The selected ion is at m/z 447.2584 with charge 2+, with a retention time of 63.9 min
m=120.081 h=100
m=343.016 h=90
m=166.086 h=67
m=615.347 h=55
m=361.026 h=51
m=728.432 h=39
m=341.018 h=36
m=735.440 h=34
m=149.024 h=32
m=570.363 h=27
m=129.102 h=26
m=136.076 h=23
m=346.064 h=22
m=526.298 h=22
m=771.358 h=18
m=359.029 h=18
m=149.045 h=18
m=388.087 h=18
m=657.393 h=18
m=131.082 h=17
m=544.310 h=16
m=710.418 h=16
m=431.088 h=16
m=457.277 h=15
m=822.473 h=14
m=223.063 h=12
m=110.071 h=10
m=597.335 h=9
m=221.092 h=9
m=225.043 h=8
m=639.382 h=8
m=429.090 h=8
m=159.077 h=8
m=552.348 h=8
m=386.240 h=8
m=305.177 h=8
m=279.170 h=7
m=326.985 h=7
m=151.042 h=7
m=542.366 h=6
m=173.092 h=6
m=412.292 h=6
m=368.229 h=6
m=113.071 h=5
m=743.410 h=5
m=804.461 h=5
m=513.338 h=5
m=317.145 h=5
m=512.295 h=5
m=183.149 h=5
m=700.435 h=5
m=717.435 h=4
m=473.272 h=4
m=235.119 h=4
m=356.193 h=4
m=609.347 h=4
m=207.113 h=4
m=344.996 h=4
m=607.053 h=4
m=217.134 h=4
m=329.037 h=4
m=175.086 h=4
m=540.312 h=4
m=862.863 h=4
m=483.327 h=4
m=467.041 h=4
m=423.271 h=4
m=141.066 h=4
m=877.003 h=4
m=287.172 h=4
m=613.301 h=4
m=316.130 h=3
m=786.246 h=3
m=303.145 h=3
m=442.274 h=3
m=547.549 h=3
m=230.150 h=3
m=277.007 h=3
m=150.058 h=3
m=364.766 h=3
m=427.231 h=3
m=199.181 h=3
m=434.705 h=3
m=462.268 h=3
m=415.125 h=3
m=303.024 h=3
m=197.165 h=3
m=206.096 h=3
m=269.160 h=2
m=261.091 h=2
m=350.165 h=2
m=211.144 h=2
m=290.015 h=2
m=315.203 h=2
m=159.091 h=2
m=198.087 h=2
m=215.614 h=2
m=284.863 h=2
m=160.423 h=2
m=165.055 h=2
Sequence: ASGTKVALF [firm]
PTMs: none
Monoisotopic mass: 892.5018 Da
Precursor mass error: +0.5 ppm
Intensity explained: 39%
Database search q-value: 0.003
From protein: Recombining binding protein suppressor of hairless (RBPJ, Q06330)
Protein positions: 182-190
Organism: Homo sapiens
Neutral mass: 892.502 Da
Peak assignments: y1 (166.086); y2 (279.170); y7 (735.440); y8 (822.473); b2 (159.077); b4 (317.145); b6 (544.310); b7 (615.347); b8 (728.432); y7-H2O (717.435); y8-H2O (804.461); b2-H2O (141.066); b3-H2O (198.087); b5-H2O (427.231); b6-H2O (526.298); b7-H2O (597.335); b8-H2O (710.418); a2 (131.082); a8 (700.435); internal-GTK-H2O (269.160); internal-GTK (287.172); internal-GTKV (386.240); internal-KVAL (412.292); imm F (120.081)

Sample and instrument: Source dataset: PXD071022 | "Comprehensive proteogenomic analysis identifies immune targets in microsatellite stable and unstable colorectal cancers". The sample comes from Homo sapiens. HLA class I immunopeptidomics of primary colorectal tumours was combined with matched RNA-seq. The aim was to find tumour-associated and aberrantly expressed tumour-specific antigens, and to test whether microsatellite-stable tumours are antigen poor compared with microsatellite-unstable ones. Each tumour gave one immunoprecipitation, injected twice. Experimental condition: material: primary tumor tissue (colon); clinical group: colorectal adenocarcinoma; extract: HLA class I peptides (W6/32 immunoprecipitation). The peptides under study were measured in the absence of a protease digestion step. Spectrometer: Orbitrap Ascend.